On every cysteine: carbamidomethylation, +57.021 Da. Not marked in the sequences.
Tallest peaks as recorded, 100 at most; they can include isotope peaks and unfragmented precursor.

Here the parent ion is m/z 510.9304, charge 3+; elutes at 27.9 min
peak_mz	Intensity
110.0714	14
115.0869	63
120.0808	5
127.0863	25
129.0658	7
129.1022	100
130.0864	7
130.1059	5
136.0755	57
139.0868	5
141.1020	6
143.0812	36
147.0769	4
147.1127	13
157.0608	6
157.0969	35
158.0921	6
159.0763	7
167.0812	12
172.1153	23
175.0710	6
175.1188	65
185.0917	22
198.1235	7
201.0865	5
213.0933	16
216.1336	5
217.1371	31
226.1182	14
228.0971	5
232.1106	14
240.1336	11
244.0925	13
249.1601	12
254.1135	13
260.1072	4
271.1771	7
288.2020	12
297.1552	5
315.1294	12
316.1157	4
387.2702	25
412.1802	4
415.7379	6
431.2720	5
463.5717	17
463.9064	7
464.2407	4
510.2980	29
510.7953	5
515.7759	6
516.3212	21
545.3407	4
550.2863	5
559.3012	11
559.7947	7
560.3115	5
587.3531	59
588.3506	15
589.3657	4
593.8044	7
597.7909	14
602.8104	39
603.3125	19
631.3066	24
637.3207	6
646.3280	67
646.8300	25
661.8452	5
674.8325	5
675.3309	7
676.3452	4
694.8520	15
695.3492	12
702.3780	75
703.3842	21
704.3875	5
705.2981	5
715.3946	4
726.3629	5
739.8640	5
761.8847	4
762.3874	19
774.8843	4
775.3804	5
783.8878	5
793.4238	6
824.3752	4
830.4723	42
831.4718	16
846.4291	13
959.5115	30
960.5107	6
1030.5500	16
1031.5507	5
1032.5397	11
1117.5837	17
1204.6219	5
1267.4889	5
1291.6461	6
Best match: AAPSSSAEKDAEVIR
Confidence: 0.99
Also possible: none
Mods: none
Molecular formula: C63H107N19O25
Precursor error: +0.5 ppm
Intensity explained: 56%
Cleavages seen: 12 of 14
From protein: Annexin (DPMN_036687, A0A9D4RP24)
Protein positions: 10-24
Neutral mass: 1529.769 Da
Order not shown by the fragments: A11-E12
Peak labels: 175.1188 = y1 +R, 288.2020 = y2 +I, 387.2702 = y3 +V, 587.3531 = y5 +AE, 702.3780 = y6 +D, 830.4723 = y7 +K, 415.7379 = y7^2+, 959.5115 = y8 +E, 1030.5500 = y9 +A, 515.7759 = y9^2+, 1117.5837 = y10 +S, 1204.6219 = y11 +S, 602.8104 = y11^2+, 1291.6461 = y12 +S, 646.3280 = y12^2+, 694.8520 = y13^2+ +P, 463.5717 = y13^3+, 143.0812 = b2 +AA, 240.1336 = b3 +P, 158.0921 = y1-NH3, 271.1771 = y2-NH3, 550.2863 = y10-H2O^2+, 593.8044 = y11-H2O^2+, 637.3207 = y12-H2O^2+, 115.0869 = a2, 147.0769 = internal SS-CO, 157.0608 = internal SS-H2O, 157.0969 = internal PS-CO, 159.0763 = internal SA, 167.0812 = internal PS-H2O, 175.0710 = internal SS, 185.0917 = internal PS, 201.0865 = internal AE, 316.1157 = internal DAE, 463.9064 = y13^3+ M+1, 464.2407 = y13^3+ M+2, 603.3125 = y11^2+ M+1, 646.8300 = y12^2+ M+1, 695.3492 = y13^2+ M+1, 703.3842 = y6 M+1, 704.3875 = y6 M+2, 831.4718 = y7 M+1, 960.5107 = y8 M+1, 1031.5507 = y9 M+1

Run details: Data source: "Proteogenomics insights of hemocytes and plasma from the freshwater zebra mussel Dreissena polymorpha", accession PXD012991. Sample from Dreissena polymorpha. Protein digestion was performed with trypsin. Data acquired on Q Exactive.